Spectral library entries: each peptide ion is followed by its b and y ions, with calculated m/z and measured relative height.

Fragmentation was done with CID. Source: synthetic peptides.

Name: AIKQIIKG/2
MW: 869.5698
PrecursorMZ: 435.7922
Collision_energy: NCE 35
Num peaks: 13
185.128 17 b2
204.134 40 y2
313.223 5 b3
317.218 19 y3
343.732 93 y6^2
398.276 14 b7^2
400.274 26 y7^2
430.302 12 y4
441.282 7 b4
554.366 21 b5
558.361 40 y5
667.450 100 b6
686.456 83 y6

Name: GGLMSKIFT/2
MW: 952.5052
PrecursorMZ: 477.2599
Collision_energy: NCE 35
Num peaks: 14
228.134 20 b3
267.134 27 y2
359.175 20 b4
363.696 7 y6^2
417.731 73 b8^2
420.238 27 y7^2
446.207 27 b5
448.749 20 y8^2
508.313 10 y4
574.302 13 b6
595.345 60 y5
687.386 43 b7
726.385 40 y6
834.454 100 b8

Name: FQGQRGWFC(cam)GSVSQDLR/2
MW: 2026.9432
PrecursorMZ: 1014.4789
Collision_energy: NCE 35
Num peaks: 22
288.203 9 y2
617.315 6 b5
618.321 3 y5
677.814 3 y11^2
717.389 3 y6
749.338 3 b13^2
784.375 6 y13^2
804.421 6 y7
848.405 3 y14^2
861.442 12 y8
870.881 3 b15^2
876.915 6 y15^2
927.423 9 b16^2
940.945 6 y16^2
1167.515 6 b9
1168.542 6 y10
1354.621 9 y11
1410.637 6 b12
1411.642 15 y12
1625.728 3 b14
1740.755 100 b15
1853.839 6 b16

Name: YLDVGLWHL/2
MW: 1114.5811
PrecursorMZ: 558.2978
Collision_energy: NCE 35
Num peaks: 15
269.161 6 y2
277.155 30 b2
392.182 28 b3
455.240 17 y3
491.250 23 b4
492.751 20 b8^2
548.271 7 b5
568.324 7 y4
625.346 64 y5
661.356 12 b6
724.414 20 y6
839.441 100 y7
847.435 4 b7
952.525 3 y8
984.494 3 b8

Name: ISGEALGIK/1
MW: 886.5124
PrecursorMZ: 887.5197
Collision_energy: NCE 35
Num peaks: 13
258.145 3 b3
260.197 2 y2
317.218 33 y3
387.187 6 b4
430.302 46 y4
458.225 32 b5
501.340 58 y5
571.309 15 b6
628.330 100 b7
630.382 6 y6
687.404 37 y7
741.414 52 b8
774.436 20 y8